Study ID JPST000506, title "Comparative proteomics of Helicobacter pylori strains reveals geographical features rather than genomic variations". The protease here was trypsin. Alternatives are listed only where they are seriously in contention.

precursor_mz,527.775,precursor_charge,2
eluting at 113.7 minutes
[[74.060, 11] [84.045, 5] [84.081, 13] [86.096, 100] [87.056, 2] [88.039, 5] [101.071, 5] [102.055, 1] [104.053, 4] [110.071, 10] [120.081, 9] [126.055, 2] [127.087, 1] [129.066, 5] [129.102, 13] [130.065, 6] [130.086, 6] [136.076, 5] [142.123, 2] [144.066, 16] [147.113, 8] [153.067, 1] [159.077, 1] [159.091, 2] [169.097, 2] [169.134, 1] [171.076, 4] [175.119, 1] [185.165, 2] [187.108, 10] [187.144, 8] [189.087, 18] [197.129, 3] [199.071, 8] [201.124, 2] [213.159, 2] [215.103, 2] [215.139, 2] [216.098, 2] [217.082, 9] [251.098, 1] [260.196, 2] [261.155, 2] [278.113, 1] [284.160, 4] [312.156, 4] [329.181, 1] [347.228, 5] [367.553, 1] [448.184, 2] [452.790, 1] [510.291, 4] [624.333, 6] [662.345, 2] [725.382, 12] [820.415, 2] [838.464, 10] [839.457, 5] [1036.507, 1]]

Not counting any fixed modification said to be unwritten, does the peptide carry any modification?
No, none to report.

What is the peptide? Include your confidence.
DTLTNYSLK (very strong, 99%)

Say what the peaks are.
147.113 → y1
260.196 → y2
347.228 → y3
510.291 → y4
624.333 → y5
725.382 → y6
838.464 → y7
217.082 → b2
129.102 → y1-H2O
130.086 → y1-NH3
199.071 → b2-H2O
312.156 → b3-H2O
88.039 → a1
189.087 → a2
187.144 → int(TL-CO)
197.129 → int(TL-H2O)
201.124 → int(SL)
215.139 → int(TL)
216.098 → int(TN)
278.113 → int(NY)
329.181 → int(LTN)
74.060 → Imm-T
84.081 → Imm-K-NH3
86.096 → Imm-L/I
87.056 → Imm-N
136.076 → Imm-Y

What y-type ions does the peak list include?
y1, y2, y3, y4, y5, y6 and y7.